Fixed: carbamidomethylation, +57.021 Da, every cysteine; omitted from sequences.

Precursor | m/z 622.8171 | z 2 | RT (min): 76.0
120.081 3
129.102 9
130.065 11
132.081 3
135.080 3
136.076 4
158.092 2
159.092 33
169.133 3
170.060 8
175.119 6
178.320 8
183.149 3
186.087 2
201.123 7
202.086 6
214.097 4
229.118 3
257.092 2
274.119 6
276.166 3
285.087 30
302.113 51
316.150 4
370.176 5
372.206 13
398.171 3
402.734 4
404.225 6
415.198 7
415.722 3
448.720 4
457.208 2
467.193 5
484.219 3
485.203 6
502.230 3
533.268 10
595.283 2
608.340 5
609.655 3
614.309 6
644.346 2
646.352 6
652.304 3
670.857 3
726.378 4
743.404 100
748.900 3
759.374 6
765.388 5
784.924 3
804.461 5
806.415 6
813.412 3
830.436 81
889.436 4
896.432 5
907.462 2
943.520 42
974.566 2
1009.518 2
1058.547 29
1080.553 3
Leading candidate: WDISPLEQTR
Confidence: fair
Competing matches: WDISPIEQTR [speculative]
The sequence fits with Ile and with Leu.
Peak annotations under the best match:
120.081 3 none
129.102 9 none
130.065 11 none
132.081 3 none
135.080 3 none
136.076 4 none
158.092 2 y1-NH3
159.092 33 imm. W
169.133 3 none
170.060 8 none
175.119 6 y1
178.320 8 none
183.149 3 none
186.087 2 none
201.123 7 int(IS)
202.086 6 none
214.097 4 none
229.118 3 int(DI)
257.092 2 none
274.119 6 a2
276.166 3 y2
285.087 30 none
302.113 51 b2
316.150 4 int(DIS)
370.176 5 none
372.206 13 y6²⁺
398.171 3 none
402.734 4 none
404.225 6 y3
415.198 7 b3
415.722 3 y7²⁺
448.720 4 none
457.208 2 none
467.193 5 none
484.219 3 b4-H2O
485.203 6 none
502.230 3 b4
533.268 10 y4
595.283 2 none
608.340 5 none
609.655 3 none
614.309 6 parent-NH3²⁺
644.346 2 none
646.352 6 y5
652.304 3 none
670.857 3 none
726.378 4 y6-NH3
743.404 100 y6
748.900 3 none
759.374 6 none
765.388 5 none
784.924 3 none
804.461 5 none
806.415 6 none
813.412 3 y7-NH3
830.436 81 y7
889.436 4 none
896.432 5 none
907.462 2 none
943.520 42 y8
974.566 2 none
1009.518 2 none
1058.547 29 y9
1080.553 3 none

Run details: The sample: organism: Homo sapiens; method: Orbitrap Fusion Lumos, trypsin digest, EThcD. Protease for the digest: trypsin. The spectra were recorded with HCD fragmentation.